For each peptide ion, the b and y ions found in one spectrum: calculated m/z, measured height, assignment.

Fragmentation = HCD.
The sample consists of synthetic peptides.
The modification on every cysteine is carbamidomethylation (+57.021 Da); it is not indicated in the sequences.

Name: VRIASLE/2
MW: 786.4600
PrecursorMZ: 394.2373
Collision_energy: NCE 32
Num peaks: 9
148.060 96 y1
256.177 10 b2
261.145 7 y2
264.169 2 b5++
369.261 4 b3
440.298 18 b4
527.330 100 b5
640.414 30 b6
688.399 2 y6

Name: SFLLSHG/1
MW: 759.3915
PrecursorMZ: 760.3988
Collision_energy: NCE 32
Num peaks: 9
213.098 100 y2
235.108 56 b2
300.130 83 y3
348.192 59 b3
413.214 28 y4
461.276 7 b4
526.298 13 y5
548.308 5 b5
685.367 7 b6

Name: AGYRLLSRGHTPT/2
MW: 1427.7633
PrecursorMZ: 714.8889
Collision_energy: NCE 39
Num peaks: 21
120.066 2 y1
129.066 3 b2
217.118 100 y2
292.129 6 b3
318.166 10 y3
448.230 25 b4
459.269 8 b8++
487.780 5 b9++
556.310 10 b10++
561.314 6 b5
569.328 3 y10++
606.833 4 b11++
655.360 6 b12++
668.347 3 y6
674.398 9 b6
755.379 9 y7
761.430 7 b7
868.464 11 y8
917.532 4 b8
974.553 6 b9
981.548 18 y9

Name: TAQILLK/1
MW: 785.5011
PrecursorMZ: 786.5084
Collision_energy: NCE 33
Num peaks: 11
147.113 18 y1
173.092 13 b2
260.197 24 y2
301.151 98 b3
373.281 35 y3
414.235 100 b4
486.365 15 y4
527.319 59 b5
614.424 6 y5
640.403 10 b6
685.461 4 y6

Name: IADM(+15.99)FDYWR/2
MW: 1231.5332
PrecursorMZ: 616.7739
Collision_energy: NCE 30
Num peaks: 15
175.119 31 y1
185.128 62 b2
300.155 39 b3
361.198 26 y2
447.191 8 b4
467.200 20 y6++
524.262 59 y3
524.713 17 y7++
560.232 11 y8++
639.289 60 y4
709.286 3 b6
786.357 100 y5
933.392 27 y6
1048.419 78 y7
1119.456 64 y8

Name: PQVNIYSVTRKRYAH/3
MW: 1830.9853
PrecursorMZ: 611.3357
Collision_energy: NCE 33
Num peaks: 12
156.077 41 y1
226.119 54 b2
325.187 7 b3
390.177 2 y3
439.230 3 b4
559.315 4 y9++
640.847 15 y10++
674.373 2 y5
697.389 9 y11++
754.410 46 y12++
803.944 100 y13++
867.974 66 y14++

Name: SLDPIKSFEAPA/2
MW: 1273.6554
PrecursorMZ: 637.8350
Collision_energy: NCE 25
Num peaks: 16
187.108 100 y2
201.123 9 b2
258.145 10 y3
316.150 11 b3
413.203 1 b4
480.263 9 y9++
526.287 2 b5
537.777 2 y10++
544.785 2 b10++
593.311 2 b11++
749.383 2 y7
862.467 1 y8
959.520 17 y9
1017.525 12 b9
1074.547 10 y10
1088.562 68 b10

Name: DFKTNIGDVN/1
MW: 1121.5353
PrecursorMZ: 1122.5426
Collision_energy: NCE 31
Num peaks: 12
263.103 5 b2
391.198 26 b3
492.245 57 b4
517.262 7 y5
606.288 66 b5
719.372 100 b6
732.352 11 y7
776.394 23 b7
860.447 20 y8
891.421 47 b8
990.489 39 b9
1007.516 10 y9